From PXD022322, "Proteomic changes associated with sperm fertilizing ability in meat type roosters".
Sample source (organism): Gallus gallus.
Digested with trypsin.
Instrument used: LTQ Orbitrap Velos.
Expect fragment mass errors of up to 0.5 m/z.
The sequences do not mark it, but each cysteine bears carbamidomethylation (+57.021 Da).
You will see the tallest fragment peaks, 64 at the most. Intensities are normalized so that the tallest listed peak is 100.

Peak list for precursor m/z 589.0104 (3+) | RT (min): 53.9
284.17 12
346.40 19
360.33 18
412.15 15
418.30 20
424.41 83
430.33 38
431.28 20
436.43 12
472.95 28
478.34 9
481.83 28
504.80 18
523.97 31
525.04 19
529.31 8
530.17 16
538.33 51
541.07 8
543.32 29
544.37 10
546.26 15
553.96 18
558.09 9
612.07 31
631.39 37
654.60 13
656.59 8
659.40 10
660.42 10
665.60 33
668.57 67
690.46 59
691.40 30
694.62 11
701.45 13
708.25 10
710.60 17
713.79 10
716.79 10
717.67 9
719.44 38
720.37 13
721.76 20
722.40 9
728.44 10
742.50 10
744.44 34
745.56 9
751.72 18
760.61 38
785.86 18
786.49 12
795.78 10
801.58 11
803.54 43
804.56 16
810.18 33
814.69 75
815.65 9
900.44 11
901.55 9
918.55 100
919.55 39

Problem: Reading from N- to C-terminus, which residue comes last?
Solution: Lysine, written K.

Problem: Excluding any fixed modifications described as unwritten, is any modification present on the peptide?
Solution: No modifications to list.

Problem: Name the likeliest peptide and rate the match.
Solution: {"HGKLPWKDLFLPSVK": "99%"}

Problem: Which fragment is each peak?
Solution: 360.33 b6 2+; 418.30 b4-H2O; 424.41 b7 2+; 430.33 y4; 481.83 b8 2+ or y12 3+; 523.97 y9 2+; 538.33 b9 2+; 543.32 y5; 544.37 y5 isotope; 612.07 b10 2+; 665.60 y11 2+; 668.57 b11 2+; 690.46 y6; 691.40 y6 isotope; 701.45 b6-H2O; 719.44 b6; 720.37 b6 isotope; 760.61 b13 2+; 803.54 y7; 804.56 y7 isotope; 810.18 b14 2+; 814.69 y14 2+; 918.55 y8; 919.55 y8 isotope

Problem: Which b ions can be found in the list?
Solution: b6, b7, b9, b10, b11, b13 and b14.

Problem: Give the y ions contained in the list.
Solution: y4, y5, y6, y7, y8, y9, y11 and y14.

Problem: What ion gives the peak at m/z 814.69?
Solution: m/z: 814.69 | Ion: y14 2+ | Description: the last 14 residues (GKLPWKDLFLPSVK), charge 2+